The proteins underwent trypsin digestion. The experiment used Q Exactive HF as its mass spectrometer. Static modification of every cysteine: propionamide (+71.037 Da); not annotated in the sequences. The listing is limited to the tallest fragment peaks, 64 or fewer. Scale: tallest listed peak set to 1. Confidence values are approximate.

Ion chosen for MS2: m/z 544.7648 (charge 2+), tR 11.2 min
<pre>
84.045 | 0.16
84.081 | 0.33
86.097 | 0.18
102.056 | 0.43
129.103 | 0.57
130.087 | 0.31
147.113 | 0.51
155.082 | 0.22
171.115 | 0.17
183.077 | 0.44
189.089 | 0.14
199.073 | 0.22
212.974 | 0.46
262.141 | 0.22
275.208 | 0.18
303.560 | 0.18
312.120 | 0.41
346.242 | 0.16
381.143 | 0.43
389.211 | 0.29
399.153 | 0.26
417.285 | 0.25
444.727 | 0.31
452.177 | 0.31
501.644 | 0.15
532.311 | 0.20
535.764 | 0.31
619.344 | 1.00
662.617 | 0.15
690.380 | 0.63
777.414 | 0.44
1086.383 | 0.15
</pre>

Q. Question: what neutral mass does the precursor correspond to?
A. By the relation M = (m/z − 1.00728) × 2, M is 1087.515 Da.

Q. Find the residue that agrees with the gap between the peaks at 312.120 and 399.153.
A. Here the gap is 87.033, a match for serine (S) with its residue mass of 87.032.

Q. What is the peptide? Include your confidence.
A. [Gln->pyro-Glu]-QAESASDAAKK
Probability correct: 99%

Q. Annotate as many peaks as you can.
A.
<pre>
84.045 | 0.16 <a1>
84.081 | 0.33 <imm K-NH3>
86.097 | 0.18 <n/a>
102.056 | 0.43 <imm E>
129.103 | 0.57 <y1-H2O>
130.087 | 0.31 <y1-NH3>
147.113 | 0.51 <y1>
155.082 | 0.22 <a2>
171.115 | 0.17 <n/a>
183.077 | 0.44 <b2>
189.089 | 0.14 <n/a>
199.073 | 0.22 <n/a>
212.974 | 0.46 <n/a>
262.141 | 0.22 <n/a>
275.208 | 0.18 <y2>
303.560 | 0.18 <n/a>
312.120 | 0.41 <b3>
346.242 | 0.16 <y3>
381.143 | 0.43 <b4-H2O>
389.211 | 0.29 <y8 2+>
399.153 | 0.26 <b4>
417.285 | 0.25 <y4>
444.727 | 0.31 <y9-H2O 2+>
452.177 | 0.31 <b5-H2O>
501.644 | 0.15 <n/a>
532.311 | 0.20 <y5>
535.764 | 0.31 <prec-H2O 2+>
619.344 | 1.00 <y6>
662.617 | 0.15 <n/a>
690.380 | 0.63 <y7>
777.414 | 0.44 <y8>
1086.383 | 0.15 <n/a>
</pre>

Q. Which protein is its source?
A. B-cell receptor-associated protein (BCAP31, Q5E9F1), residues 139 to 149.

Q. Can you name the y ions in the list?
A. y1, y2, y3, y4, y5, y6, y7 and y8.

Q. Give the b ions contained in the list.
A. b2, b3 and b4.

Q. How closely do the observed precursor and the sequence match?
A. By calculation the m/z is 544.7646, which means an error of +0.4 ppm.